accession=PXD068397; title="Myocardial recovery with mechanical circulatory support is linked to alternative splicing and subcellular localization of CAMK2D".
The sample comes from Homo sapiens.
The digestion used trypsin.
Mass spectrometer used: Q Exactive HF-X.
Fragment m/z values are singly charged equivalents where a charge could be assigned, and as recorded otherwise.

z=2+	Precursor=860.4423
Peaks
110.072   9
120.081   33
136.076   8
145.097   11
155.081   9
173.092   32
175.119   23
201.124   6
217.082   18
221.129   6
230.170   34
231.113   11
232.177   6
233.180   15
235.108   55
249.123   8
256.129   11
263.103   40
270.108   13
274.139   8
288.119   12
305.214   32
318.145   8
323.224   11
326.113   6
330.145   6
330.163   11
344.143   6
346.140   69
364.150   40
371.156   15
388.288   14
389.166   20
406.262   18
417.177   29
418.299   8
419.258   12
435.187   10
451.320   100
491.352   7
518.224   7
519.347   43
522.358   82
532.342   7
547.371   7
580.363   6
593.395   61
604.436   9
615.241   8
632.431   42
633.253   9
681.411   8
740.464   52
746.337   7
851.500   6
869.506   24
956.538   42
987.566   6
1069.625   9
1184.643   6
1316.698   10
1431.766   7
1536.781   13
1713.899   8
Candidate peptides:
#1 DFTATDLSEFAAK(tmtpro) | 99%
Elemental formula: C71[13C]7H119N15[15N]2O26; Theoretical neutral mass: 1718.8688 Da; Precursor error: +0.7 ppm; Protein match: 3-ketoacyl-CoA thiolase, mitochondrial (ACAA2, P42765); Organism: Homo sapiens; Precursor neutral mass: 1718.870 Da
Fragment matches:
* 120.08 = F immonium
* 145.10 = int TA-CO
* 155.08 = int TA-H2O
* 173.09 = int TA
* 201.12 = int LS
* 217.08 = int TD
* 221.13 = int FT-CO
* 231.11 = int FT-H2O
* 235.11 = a2
* 249.12 = int FT
* 256.13 = int TAT-H2O
* 263.10 = b2
* 270.11 = int ATD-H2O
* 274.14 = int TAT
* 288.12 = int ATD
* 305.21 = whole tag
* 330.16 = int TDL
* 346.14 = b3-H2O
* 364.15 = b3
* 389.17 = int TATD
* 417.18 = b4-H2O
* 435.19 = b4
* 451.32 = y1
* 518.22 = b5-H2O
* 522.36 = y2
* 593.40 = y3
* 633.25 = b6-H2O
* 740.46 = y4
* 746.34 = b7-H2O
* 851.50 = y5-H2O
* 869.51 = y5
* 956.54 = y6
* 1069.63 = y7
* 1184.64 = y8